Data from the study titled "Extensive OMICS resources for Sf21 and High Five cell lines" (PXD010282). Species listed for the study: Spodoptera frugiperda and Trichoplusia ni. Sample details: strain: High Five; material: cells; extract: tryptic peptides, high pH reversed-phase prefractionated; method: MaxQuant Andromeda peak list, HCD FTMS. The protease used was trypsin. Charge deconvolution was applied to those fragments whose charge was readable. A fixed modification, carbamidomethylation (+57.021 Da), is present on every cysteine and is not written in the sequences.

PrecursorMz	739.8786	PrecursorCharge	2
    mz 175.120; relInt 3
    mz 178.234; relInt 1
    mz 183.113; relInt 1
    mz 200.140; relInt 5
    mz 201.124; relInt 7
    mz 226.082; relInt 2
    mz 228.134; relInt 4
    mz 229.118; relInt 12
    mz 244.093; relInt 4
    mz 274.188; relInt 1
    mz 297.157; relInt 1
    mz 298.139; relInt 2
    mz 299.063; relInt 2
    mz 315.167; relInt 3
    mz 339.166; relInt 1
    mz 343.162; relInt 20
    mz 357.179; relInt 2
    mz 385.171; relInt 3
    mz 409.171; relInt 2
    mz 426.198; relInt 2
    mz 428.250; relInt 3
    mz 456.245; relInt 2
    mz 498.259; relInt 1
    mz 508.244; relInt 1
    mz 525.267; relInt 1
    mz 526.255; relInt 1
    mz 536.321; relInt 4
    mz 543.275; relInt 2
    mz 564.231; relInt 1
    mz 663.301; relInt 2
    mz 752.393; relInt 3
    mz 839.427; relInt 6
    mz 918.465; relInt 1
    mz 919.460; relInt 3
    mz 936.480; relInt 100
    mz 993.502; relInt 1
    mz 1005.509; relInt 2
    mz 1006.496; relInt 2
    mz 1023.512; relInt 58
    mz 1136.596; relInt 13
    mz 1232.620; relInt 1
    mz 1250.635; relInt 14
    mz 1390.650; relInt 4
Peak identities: 175.120 y1 +R, 274.188 y2 +V, 536.321 y4 +YV, 752.393 y6 +SE, 839.427 y7 +S, 936.480 y8 +P, 1023.512 y9 +S, 1136.596 y10 +L, 1250.635 y11 +N, 229.118 b2 +VE, 343.162 b3 +N, 456.245 b4 +L, 543.275 b5 +S, 918.465 y8-H2O, 919.460 y8-NH3, 1005.509 y9-H2O, 1006.496 y9-NH3, 1232.620 y11-H2O, 525.267 b5-H2O, 526.255 b5-NH3, 201.124 a2, 315.167 a3, 428.250 a4, 200.140 NL-CO internal, 226.082 EN-H2O internal, 228.134 NL internal, 244.093 EN internal, 339.166 ENL-H2O internal, 357.179 ENL internal, 564.231 PSSEY internal, 663.301 PSSEYV internal
Proposed peptides:
1) VENLSPSSEYVVR, probability 0.99
Molecular formula: C64H103N17O23; Calculated monoisotopic mass: 1477.7413 Da; Precursor mass error: +0.9 ppm; Matched intensity: 93%; Bond coverage: 9 of 12; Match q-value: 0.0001; Source protein: Hemolin (LOC113493366, A0A7E5VFP6); Position in protein: 651-663; Neutral mass: 1477.743 Da